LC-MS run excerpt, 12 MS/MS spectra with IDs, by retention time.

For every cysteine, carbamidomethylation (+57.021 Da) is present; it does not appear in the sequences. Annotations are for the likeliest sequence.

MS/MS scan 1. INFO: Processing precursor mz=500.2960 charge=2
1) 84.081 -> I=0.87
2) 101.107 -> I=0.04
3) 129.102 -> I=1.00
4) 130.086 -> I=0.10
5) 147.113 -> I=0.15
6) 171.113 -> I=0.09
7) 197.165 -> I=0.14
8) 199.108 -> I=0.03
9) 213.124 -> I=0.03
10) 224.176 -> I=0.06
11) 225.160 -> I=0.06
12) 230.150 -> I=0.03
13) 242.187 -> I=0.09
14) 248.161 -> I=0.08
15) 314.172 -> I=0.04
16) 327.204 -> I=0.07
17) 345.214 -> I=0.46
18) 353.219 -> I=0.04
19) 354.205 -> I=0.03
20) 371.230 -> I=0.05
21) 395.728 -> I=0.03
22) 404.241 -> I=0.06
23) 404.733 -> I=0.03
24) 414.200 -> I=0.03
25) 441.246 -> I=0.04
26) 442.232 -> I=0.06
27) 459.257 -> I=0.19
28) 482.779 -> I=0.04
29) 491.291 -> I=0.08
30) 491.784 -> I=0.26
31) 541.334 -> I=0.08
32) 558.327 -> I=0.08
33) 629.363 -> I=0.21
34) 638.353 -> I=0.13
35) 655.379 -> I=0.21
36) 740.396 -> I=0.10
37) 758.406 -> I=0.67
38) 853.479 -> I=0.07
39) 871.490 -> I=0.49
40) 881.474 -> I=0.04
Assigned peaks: 84.081 is imm. K-NH3, 101.107 is a1, 129.102 is y1-H2O, 130.086 is y1-NH3, 147.113 is y1, 171.113 is int(AV), 199.108 is int(PT), 213.124 is b4-NH3++, 224.176 is b2-H2O, 225.160 is b2-NH3, 230.150 is y2-H2O, 242.187 is b2, 248.161 is y2, 314.172 is int(LEA), 327.204 is y3-H2O, 345.214 is y3, 353.219 is b3-H2O, 354.205 is b3-NH3, 371.230 is b3, 414.200 is int(EAVN), 441.246 is y4-H2O, 442.232 is y4-NH3, 459.257 is y4, 491.291 is prec-H2O++, 491.784 is prec-NH3++, 541.334 is b5, 558.327 is y5, 629.363 is y6, 638.353 is b6-NH3, 655.379 is b6, 740.396 is y7-H2O, 758.406 is y7, 853.479 is b8, 871.490 is y8
Possible peptides:
* KLEAVNPTK	99%
PTMs: none | Order taken from the database: none

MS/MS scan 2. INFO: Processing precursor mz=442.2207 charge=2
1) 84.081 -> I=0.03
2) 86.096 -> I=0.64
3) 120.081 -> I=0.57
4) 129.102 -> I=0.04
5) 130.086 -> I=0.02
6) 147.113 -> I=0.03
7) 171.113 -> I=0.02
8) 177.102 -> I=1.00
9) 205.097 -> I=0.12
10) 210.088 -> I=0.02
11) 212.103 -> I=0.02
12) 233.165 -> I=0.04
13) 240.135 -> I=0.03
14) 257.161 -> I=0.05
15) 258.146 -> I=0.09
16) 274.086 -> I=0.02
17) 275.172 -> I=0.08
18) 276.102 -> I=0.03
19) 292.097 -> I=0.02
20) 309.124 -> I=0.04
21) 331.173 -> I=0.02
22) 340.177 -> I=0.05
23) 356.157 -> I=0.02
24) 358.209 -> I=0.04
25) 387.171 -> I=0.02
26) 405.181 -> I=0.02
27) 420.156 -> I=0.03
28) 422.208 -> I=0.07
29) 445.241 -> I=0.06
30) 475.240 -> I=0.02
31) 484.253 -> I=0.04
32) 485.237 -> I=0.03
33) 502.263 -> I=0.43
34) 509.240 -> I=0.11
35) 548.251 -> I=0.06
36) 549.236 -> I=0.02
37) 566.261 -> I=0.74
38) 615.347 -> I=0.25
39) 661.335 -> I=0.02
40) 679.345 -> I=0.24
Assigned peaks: 84.081 is imm. K-NH3, 86.096 is imm. L/I, 120.081 is imm. F, 129.102 is y1-H2O, 130.086 is y1-NH3, 147.113 is y1, 171.113 is int(IG), 177.102 is a2, 205.097 is b2, 257.161 is y2-H2O, 258.146 is y2-NH3, 274.086 is int(GSM(ox)-H2O), 275.172 is y2, 276.102 is int(M(ox)Q), 292.097 is int(GSM(ox)), 331.173 is y6-H2O++, 340.177 is y6++, 358.209 is y3-CH4SO, 405.181 is y3-NH3, 420.156 is int(GSM(ox)Q), 422.208 is y3, 445.241 is y4-CH4SO, 502.263 is y5-CH4SO, 509.240 is y4, 548.251 is y5-H2O, 549.236 is y5-NH3, 566.261 is y5, 615.347 is y6-CH4SO, 661.335 is y6-H2O, 679.345 is y6
Possible peptides:
* GFIGSM(ox)QK	99%
PTMs: oxidation on M6 | Order taken from the database: G1-F2

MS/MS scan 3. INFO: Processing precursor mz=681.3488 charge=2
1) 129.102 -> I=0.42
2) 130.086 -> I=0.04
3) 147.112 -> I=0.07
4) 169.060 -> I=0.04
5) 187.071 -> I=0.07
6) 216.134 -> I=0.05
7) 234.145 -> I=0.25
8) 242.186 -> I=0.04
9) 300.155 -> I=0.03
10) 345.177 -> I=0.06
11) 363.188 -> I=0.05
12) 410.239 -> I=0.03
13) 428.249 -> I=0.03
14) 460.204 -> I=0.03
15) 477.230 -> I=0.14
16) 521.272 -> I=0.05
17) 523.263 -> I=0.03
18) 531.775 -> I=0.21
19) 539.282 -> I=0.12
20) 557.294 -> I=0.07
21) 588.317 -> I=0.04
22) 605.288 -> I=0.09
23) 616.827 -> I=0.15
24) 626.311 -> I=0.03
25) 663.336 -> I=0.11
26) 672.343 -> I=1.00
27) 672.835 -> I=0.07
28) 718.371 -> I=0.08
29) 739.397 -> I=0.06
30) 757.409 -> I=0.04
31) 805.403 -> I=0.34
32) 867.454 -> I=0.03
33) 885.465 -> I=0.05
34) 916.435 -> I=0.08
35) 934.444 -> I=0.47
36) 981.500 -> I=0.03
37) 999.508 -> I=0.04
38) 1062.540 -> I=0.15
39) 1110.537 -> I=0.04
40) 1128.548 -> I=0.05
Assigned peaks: 129.102 is y1-H2O, 130.086 is y1-NH3, 147.112 is y1, 169.060 is b2-H2O, 187.071 is b2, 216.134 is y2-H2O, 234.145 is y2, 242.186 is int(LK), 300.155 is b3, 345.177 is y3-H2O, 363.188 is y3, 410.239 is b4-H2O, 428.249 is b4, 460.204 is y4-NH3, 477.230 is y4, 523.263 is y9-NH3++, 531.775 is y9++, 539.282 is b5-H2O, 557.294 is b5, 588.317 is y10++, 605.288 is y5, 616.827 is y11++, 626.311 is b6-H2O, 672.343 is prec-H2O++, 672.835 is prec-NH3++, 718.371 is y6, 739.397 is b7-H2O, 757.409 is b7, 805.403 is y7, 867.454 is b8-H2O, 885.465 is b8, 916.435 is y8-H2O, 934.444 is y8, 981.500 is b9-H2O, 999.508 is b9, 1062.540 is y9, 1110.537 is b10-H2O, 1128.548 is b10
Possible peptides:
* EGLKESLQNESK	99%
PTMs: none | Order taken from the database: none

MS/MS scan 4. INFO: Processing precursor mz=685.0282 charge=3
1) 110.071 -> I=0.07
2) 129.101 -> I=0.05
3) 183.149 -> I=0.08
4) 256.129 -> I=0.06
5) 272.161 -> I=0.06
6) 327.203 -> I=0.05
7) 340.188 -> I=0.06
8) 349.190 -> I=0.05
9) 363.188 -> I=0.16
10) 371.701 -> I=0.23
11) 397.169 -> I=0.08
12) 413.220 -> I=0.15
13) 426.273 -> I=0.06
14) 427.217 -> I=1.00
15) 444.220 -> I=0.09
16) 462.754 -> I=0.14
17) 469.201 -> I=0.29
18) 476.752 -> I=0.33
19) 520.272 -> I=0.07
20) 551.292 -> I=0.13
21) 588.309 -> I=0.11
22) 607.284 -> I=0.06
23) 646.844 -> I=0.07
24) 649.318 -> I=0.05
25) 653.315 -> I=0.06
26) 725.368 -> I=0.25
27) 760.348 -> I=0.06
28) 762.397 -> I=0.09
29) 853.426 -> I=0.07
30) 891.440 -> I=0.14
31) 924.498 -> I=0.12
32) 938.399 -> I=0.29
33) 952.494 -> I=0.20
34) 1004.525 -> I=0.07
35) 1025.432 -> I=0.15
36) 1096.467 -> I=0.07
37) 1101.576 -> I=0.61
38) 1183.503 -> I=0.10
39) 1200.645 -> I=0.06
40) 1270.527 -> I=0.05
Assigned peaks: 110.071 is imm. H, 129.101 is y1-H2O, 340.188 is int(PIE), 363.188 is b7++, 427.217 is b8++, 476.752 is b9++, 520.272 is y5, 551.292 is y10++, 588.309 is b6, 649.318 is y6, 725.368 is b7, 762.397 is y7, 853.426 is b8, 891.440 is y8, 924.498 is a9, 952.494 is b9, 1004.525 is y9, 1101.576 is y10, 1200.645 is y11
Possible peptides:
* RVSGSTHQVPIEIESTQGK	99%
PTMs: none | Order taken from the database: R1-T6, S15-K19

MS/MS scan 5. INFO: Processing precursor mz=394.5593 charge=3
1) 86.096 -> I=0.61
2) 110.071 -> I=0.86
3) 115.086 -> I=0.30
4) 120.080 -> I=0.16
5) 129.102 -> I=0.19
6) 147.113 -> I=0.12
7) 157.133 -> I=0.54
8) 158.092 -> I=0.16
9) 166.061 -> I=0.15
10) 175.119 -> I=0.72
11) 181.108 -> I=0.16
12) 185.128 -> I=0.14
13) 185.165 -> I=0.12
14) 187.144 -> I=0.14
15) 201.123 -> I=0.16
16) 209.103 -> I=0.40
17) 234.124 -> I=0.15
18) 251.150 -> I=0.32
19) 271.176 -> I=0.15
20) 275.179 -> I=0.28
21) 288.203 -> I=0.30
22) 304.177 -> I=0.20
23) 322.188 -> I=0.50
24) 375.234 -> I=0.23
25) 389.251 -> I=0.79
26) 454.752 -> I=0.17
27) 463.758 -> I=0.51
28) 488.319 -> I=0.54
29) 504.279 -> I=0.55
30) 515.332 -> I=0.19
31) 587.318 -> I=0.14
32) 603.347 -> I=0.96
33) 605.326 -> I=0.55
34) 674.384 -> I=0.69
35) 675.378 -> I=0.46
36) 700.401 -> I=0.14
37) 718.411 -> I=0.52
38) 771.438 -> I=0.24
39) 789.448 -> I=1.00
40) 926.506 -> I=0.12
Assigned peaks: 86.096 is imm. L/I, 110.071 is imm. H, 115.086 is a2, 157.133 is int(AI-CO), 158.092 is y1-NH3, 175.119 is y1, 181.108 is int(HA-CO), 185.128 is int(AI), 209.103 is int(HA), 251.150 is int(IH), 271.176 is y2-NH3, 288.203 is y2, 322.188 is int(AIH), 389.251 is y3, 454.752 is y8-H2O++, 463.758 is y8++, 504.279 is y4, 587.318 is y5-H2O, 605.326 is y5, 700.401 is y6-H2O, 718.411 is y6, 771.438 is y7-H2O, 789.448 is y7, 926.506 is y8
Possible peptides:
* AAIHALTDTLR	99%
PTMs: none | Order taken from the database: A1-I3

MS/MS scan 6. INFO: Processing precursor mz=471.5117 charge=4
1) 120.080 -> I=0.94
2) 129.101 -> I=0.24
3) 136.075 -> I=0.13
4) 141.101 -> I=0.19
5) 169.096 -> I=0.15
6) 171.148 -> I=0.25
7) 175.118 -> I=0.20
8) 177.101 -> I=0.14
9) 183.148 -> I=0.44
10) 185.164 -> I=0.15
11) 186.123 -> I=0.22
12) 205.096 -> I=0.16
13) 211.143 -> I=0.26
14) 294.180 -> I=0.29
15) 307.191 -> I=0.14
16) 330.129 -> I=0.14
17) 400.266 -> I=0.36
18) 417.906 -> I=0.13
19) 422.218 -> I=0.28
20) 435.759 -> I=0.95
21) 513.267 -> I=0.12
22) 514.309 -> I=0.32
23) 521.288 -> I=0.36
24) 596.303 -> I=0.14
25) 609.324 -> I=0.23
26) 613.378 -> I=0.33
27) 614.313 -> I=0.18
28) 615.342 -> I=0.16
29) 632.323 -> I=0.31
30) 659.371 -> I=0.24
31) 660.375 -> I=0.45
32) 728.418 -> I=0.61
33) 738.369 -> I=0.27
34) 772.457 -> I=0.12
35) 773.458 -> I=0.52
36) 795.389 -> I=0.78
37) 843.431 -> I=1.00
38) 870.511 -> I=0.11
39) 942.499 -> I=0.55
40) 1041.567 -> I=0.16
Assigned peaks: 175.118 is y1, 307.191 is y5++, 330.129 is int(VDD), 400.266 is y3, 417.906 is y11+++, 422.218 is y7++, 513.267 is b5-H2O, 514.309 is y4, 521.288 is y9++, 613.378 is y5, 614.313 is b6-H2O, 632.323 is b6, 843.431 is y7, 942.499 is y8, 1041.567 is y9
Possible peptides:
* DKLSSTPLVVDDVNPKR	99%
PTMs: none | Order taken from the database: D1-T6, P7-L8, P15-K16

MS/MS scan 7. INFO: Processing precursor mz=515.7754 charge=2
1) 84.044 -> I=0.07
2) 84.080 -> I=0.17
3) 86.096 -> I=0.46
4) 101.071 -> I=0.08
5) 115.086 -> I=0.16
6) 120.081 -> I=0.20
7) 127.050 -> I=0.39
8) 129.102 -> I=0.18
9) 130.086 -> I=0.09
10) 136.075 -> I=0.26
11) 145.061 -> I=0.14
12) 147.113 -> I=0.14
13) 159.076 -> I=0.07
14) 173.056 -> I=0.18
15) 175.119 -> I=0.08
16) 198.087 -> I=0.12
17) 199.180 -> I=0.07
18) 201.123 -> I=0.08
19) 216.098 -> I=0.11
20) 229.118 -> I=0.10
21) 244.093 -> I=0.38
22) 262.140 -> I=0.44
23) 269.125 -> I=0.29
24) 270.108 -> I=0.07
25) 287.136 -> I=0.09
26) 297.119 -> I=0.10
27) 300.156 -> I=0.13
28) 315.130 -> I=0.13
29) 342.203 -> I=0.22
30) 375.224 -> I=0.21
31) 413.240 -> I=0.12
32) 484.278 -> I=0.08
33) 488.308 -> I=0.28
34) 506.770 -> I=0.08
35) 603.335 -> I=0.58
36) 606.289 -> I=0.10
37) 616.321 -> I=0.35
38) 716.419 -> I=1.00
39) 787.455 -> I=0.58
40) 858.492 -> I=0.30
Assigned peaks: 84.080 is imm. K-NH3, 86.096 is imm. L/I, 129.102 is y1-H2O, 130.086 is y1-NH3, 145.061 is a2, 147.113 is y1, 173.056 is b2, 201.123 is int(LD-CO), 216.098 is a3, 229.118 is int(LD), 244.093 is b3, 262.140 is y2, 287.136 is a4, 297.119 is b4-H2O, 300.156 is int(ALD), 315.130 is b4, 342.203 is int(LDL), 375.224 is y3, 413.240 is int(ALDL), 488.308 is y4, 506.770 is prec-H2O++, 603.335 is y5, 716.419 is y6, 787.455 is y7, 858.492 is y8
Possible peptides:
* GDAALDLIDK	99%
PTMs: none | Order taken from the database: G1-D2

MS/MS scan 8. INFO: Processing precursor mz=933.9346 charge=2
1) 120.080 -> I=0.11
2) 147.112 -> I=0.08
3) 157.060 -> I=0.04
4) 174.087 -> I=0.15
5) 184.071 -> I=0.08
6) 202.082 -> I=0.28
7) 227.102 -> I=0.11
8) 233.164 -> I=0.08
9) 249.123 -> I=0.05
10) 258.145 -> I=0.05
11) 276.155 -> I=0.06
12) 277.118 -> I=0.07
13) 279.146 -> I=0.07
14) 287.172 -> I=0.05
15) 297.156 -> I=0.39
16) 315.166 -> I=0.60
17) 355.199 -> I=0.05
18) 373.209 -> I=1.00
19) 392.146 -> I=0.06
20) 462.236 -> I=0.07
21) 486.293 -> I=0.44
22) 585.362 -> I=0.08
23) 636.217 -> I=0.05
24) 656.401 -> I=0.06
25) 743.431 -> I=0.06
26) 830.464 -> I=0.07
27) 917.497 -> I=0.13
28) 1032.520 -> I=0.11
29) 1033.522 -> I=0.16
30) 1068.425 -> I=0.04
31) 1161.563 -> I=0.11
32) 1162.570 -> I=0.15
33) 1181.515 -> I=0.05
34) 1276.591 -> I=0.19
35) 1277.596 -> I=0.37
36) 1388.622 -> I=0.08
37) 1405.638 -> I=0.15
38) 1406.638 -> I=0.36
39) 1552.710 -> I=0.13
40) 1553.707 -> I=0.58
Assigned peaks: 120.080 is imm. F, 147.112 is y1, 174.087 is a2, 184.071 is b2-H2O, 202.082 is b2, 227.102 is int(PE), 249.123 is int(FE-CO), 258.145 is y2-H2O, 276.155 is y2, 277.118 is int(FE), 287.172 is a3, 297.156 is b3-H2O, 315.166 is b3, 355.199 is y3-H2O, 373.209 is y3, 392.146 is int(FED), 462.236 is b4, 486.293 is y4, 585.362 is y5, 656.401 is y6, 743.431 is y7, 830.464 is y8, 917.497 is y9, 1032.520 is y10, 1161.563 is y11, 1162.570 is y11 13C, 1276.591 is y12, 1388.622 is y13-NH3, 1405.638 is y13, 1552.710 is y14
Possible peptides:
* NSIFEDEDSSSAVLPEK	99%
PTMs: none | Order taken from the database: N1-S2

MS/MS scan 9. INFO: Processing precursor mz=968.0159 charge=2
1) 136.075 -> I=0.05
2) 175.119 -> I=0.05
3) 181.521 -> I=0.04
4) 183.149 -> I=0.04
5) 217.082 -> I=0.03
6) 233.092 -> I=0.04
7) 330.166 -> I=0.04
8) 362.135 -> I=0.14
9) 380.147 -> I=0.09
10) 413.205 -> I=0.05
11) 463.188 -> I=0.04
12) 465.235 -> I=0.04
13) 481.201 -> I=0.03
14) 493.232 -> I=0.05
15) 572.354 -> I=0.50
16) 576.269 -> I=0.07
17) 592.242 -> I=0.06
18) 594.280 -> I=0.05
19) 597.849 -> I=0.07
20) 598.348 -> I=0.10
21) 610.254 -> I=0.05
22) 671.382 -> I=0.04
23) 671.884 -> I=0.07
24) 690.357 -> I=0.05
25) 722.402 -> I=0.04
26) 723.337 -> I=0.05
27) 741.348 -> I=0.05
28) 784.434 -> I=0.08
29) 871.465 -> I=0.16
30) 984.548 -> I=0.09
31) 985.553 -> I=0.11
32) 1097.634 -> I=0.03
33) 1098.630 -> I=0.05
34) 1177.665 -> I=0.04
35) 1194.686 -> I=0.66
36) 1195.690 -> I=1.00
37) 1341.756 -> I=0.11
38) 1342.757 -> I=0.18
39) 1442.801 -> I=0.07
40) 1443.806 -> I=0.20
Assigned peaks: 136.075 is imm. Y, 175.119 is y1, 217.082 is int(SE), 233.092 is b2-H2O, 330.166 is int(SEI), 362.135 is b3-H2O, 380.147 is b3, 413.205 is int(LSPD), 465.235 is a4, 493.232 is b4, 572.354 is y5, 576.269 is b5-H2O, 594.280 is b5, 597.849 is y11++, 671.382 is y12++, 723.337 is b6-H2O, 741.348 is b6, 784.434 is y7, 871.465 is y8, 984.548 is y9, 985.553 is y9 13C, 1097.634 is y10, 1177.665 is y11-NH3, 1194.686 is y11, 1341.756 is y12, 1342.757 is y12 13C, 1442.801 is y13
Possible peptides:
* YSEITFPILSPDPATKR	99%
PTMs: none | Order taken from the database: Y1-E3, P11-D12, P13-K16

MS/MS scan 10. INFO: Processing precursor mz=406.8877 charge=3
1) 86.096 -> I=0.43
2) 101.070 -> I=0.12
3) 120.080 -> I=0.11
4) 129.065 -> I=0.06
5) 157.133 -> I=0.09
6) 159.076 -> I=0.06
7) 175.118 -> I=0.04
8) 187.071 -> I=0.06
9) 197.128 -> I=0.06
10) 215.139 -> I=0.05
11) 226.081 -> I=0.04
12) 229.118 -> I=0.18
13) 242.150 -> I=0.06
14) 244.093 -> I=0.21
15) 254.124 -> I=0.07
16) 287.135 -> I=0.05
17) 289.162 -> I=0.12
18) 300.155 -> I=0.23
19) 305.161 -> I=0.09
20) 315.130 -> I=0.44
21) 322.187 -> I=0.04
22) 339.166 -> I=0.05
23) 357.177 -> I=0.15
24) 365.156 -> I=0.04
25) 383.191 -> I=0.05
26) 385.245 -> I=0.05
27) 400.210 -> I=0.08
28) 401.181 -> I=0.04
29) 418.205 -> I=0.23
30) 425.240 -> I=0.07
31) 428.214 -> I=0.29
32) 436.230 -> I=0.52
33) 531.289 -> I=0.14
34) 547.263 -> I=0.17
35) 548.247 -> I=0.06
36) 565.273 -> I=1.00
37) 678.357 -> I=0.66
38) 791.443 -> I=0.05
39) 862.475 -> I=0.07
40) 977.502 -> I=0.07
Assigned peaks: 86.096 is imm. L/I, 101.070 is a2, 120.080 is imm. F, 129.065 is b2, 159.076 is int(DA-CO), 187.071 is int(DA), 226.081 is int(EN-H2O), 229.118 is int(ID), 242.150 is b3, 244.093 is int(EN), 300.155 is int(AID), 305.161 is y2-NH3, 322.187 is y2, 339.166 is b4-H2O, 357.177 is b4, 428.214 is b5, 436.230 is y3, 547.263 is y4-H2O, 548.247 is y4-NH3, 565.273 is y4, 678.357 is y5, 791.443 is y6, 862.475 is y7, 977.502 is y8
Possible peptides:
* GAIDAIIENRF	99%
PTMs: none | Order taken from the database: G1-A2, R10-F11

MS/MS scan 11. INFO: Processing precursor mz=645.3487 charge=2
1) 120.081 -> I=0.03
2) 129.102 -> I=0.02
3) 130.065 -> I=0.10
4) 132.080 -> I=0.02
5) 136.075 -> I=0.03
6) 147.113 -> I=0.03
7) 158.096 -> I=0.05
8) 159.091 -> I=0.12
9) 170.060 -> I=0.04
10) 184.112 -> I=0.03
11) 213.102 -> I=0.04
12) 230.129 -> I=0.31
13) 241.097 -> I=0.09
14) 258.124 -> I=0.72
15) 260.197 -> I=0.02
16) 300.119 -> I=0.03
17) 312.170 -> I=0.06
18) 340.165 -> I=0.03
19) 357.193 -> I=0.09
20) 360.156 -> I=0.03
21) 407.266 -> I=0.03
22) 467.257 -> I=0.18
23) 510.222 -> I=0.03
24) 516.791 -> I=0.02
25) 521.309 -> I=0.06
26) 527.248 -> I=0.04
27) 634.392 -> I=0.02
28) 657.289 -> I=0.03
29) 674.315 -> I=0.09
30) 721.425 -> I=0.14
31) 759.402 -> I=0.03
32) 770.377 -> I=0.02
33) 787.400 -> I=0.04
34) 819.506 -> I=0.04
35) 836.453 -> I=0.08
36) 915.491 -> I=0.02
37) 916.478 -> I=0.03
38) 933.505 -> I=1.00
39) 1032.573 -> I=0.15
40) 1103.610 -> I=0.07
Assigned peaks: 120.081 is imm. F, 129.102 is y1-H2O, 147.113 is y1, 159.091 is imm. W, 230.129 is a2, 258.124 is b2, 260.197 is y2, 300.119 is int(PDS), 357.193 is b3, 407.266 is y3, 467.257 is y8++, 516.791 is y9++, 521.309 is y4, 527.248 is int(PDSLN), 634.392 is y5, 674.315 is int(PDSLNF), 721.425 is y6, 836.453 is y7, 915.491 is y8-H2O, 916.478 is y8-NH3, 933.505 is y8, 1032.573 is y9, 1103.610 is y10
Possible peptides:
* WAVPDSLNFLK	99%
PTMs: none | Order taken from the database: none

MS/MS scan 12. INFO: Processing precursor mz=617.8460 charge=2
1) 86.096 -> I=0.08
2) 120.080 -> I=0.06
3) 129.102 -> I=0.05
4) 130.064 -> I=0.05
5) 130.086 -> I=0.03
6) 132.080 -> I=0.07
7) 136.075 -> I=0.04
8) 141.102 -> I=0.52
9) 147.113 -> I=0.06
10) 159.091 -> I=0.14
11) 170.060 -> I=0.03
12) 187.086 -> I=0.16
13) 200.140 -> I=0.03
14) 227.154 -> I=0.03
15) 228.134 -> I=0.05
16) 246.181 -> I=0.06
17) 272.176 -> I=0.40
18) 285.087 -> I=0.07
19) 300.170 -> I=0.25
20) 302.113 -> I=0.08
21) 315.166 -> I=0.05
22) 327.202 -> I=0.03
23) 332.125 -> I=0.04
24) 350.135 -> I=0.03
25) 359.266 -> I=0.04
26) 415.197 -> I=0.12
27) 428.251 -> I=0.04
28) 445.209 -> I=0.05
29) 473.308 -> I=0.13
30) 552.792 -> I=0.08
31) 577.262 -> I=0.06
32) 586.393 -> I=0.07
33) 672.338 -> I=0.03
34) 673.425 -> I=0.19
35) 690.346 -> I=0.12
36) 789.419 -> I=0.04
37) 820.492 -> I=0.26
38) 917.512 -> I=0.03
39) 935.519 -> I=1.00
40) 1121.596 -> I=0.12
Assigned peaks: 86.096 is imm. L/I, 120.080 is imm. F, 129.102 is y1-H2O, 130.086 is y1-NH3, 147.113 is y1, 159.091 is imm. W, 200.140 is int(IN-CO), 228.134 is int(IN), 246.181 is y2, 272.176 is a2, 300.170 is b2, 302.113 is int(WD), 315.166 is int(SIN), 327.202 is int(NLV), 332.125 is int(DFS-H2O), 350.135 is int(DFS), 359.266 is y3, 415.197 is b3, 428.251 is int(SINL), 473.308 is y4, 552.792 is y9-NH3++, 586.393 is y5, 673.425 is y6, 820.492 is y7, 917.512 is y8-H2O, 935.519 is y8, 1121.596 is y9
Possible peptides:
* LWDFSINLVK	99%
PTMs: none | Order taken from the database: none

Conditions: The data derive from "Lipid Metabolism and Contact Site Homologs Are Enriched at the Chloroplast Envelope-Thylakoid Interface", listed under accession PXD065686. The sample was obtained from Lathyrus oleraceus. The study asks how lipids move from the chloroplast envelope to the thylakoid membrane, testing for direct membrane contacts. Pea chloroplast membranes were split into inner envelope and thylakoid fractions and then separated on continuous sucrose gradients. Serial gradient fractions were profiled by proteomics to find proteins enriched in an intermediate-density membrane population. The sample: material: chloroplast membrane fraction; extract: sucrose gradient membrane fraction, in-gel tryptic digest. Protease for the digest: trypsin. These spectra were measured on Orbitrap Eclipse.